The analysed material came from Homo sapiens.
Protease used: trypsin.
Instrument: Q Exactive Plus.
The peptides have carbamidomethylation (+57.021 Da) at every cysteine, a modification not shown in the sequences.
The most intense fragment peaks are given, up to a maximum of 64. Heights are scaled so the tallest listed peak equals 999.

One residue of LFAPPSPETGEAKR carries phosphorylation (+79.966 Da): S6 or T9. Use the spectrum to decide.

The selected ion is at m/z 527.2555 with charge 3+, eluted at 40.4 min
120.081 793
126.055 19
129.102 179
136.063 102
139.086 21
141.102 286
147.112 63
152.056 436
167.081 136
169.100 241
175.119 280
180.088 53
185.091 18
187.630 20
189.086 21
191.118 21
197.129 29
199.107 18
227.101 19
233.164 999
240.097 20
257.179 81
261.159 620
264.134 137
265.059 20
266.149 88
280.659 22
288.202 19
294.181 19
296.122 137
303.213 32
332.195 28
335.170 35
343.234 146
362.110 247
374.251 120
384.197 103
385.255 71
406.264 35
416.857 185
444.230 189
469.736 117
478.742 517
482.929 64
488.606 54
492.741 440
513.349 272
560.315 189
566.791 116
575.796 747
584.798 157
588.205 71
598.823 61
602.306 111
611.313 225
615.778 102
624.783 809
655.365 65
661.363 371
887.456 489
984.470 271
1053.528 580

Looking at y8++ at 444.230, y6+ at 661.363 and y8+ at 887.456, the match is with S6, not with T9. The site turns out to be S6: LFAPPS[+79.9663]PETGEAKR.

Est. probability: 99%
Interpreted peaks: 175.119 (y1+) | 303.213 (y2+) | 374.251 (y3+) | 187.630 (y3++) | 560.315 (y5+) | 280.659 (y5++) | 661.363 (y6+) | 887.456 (y8+) | 444.230 (y8++) | 624.783 (y11++) | 416.857 (y11+++) | 261.159 (b2+) | 332.195 (b3+) | 478.742 (y9-H3PO4++) | 1053.528 (y10-H3PO4+) | 575.796 (y11-H3PO4++) | 615.778 (y11-H2O++) | 611.313 (y12-H3PO4++) | 233.164 (a2+) | 199.107 (internal-PE-CO) | 227.101 (internal-PE) | 265.059 (internal-PS[+79.9663]) | 266.149 (internal-APP) | 362.110 (internal-PPS[+79.9663]) | 588.205 (internal-PPS[+79.9663]PE) | 120.081 (imm(F))